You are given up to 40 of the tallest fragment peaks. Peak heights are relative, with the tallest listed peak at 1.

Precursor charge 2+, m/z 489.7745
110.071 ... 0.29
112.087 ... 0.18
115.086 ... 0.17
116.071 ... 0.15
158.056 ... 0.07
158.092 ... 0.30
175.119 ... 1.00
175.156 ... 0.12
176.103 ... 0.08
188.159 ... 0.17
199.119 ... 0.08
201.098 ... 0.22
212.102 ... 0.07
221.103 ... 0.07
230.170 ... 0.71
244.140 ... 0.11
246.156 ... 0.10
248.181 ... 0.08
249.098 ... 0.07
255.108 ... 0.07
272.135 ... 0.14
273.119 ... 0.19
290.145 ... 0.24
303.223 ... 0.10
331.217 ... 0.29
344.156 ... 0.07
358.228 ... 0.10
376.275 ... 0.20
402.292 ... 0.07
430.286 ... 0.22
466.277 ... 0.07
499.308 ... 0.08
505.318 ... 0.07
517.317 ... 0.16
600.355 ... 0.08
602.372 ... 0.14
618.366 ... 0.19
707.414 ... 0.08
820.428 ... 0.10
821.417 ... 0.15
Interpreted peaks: y1 = 175.12; y2 = 290.15; b1 = 331.22; b2 = 430.29; b3 = 517.32; b4 = 618.37; y1-NH3 = 158.09; y2-H2O = 272.14; y2-NH3 = 273.12; y3-NH3 = 344.16; b3-H2O = 499.31; b4-H2O = 600.36; a1 = 303.22; a2 = 402.29; immonium R-NH3 = 112.09; whole tag = 230.17
Proposed sequence: (tmt)-TVSTAN(deam)R
P(correct): 99%
Elemental formula: C37[13C]4H72N11[15N]O15
Monoisotopic mass: 977.5345 Da
Cleavages seen: 6 of 6
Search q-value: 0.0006
Source protein: Proliferation marker protein Ki-67 (MKI67, P46013)
Location: 868-874
Observed mass: 977.534 Da

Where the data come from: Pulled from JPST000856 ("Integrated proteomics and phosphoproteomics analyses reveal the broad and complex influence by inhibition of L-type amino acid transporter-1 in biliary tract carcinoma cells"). Organism of origin: Homo sapiens. Sample conditions: strain: KKU-213; material: biliary tract cancer cells; extract: whole proteome. Enzymatic digestion was performed using trypsin. Instrument for these spectra: Q Exactive.